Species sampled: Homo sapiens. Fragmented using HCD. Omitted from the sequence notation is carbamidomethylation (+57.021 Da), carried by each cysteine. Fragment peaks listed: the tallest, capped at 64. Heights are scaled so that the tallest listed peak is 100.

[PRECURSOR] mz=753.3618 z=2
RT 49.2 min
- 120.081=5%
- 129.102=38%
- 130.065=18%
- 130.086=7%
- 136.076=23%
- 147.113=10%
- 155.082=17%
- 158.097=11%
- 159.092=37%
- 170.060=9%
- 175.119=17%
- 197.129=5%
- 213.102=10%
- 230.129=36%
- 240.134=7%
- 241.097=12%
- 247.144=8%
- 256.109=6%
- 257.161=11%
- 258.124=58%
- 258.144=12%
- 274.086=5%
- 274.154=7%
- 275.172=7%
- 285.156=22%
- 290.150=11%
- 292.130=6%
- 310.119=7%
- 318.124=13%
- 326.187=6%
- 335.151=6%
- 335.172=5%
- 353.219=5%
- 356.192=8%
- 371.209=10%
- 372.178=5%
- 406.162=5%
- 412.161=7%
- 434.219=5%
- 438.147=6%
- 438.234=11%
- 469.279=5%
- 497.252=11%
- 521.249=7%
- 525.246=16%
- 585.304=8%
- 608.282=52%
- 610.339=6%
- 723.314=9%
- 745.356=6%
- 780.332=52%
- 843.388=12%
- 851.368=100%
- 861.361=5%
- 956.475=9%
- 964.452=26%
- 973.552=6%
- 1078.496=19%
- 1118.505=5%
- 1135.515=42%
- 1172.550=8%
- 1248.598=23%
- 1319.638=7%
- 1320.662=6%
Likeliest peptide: WALGNIAGDSSVCR [0.99]
PTMs: only the fixed ones; Chemical formula: C63H100N20O21S; Precursor error: -0.1 ppm; Intensity explained: 59%; Neutral mass: 1504.709 Da; Stretches of unproven order: none
Fragment annotation:
* 159.09 = Imm-W
* 175.12 = y1
* 230.13 = a2
* 258.12 = b2
* 285.16 = internal-LGN
* 318.12 = y2-17
* 335.15 = y2
* 356.19 = internal-ALGN
* 371.21 = b3
* 434.22 = y3
* 521.25 = y4
* 525.25 = b5-17
* 608.28 = y5
* 723.31 = y6
* 780.33 = y7
* 851.37 = y8
* 964.45 = y9
* 1078.50 = y10
* 1135.52 = y11
* 1248.60 = y12
* 1319.64 = y13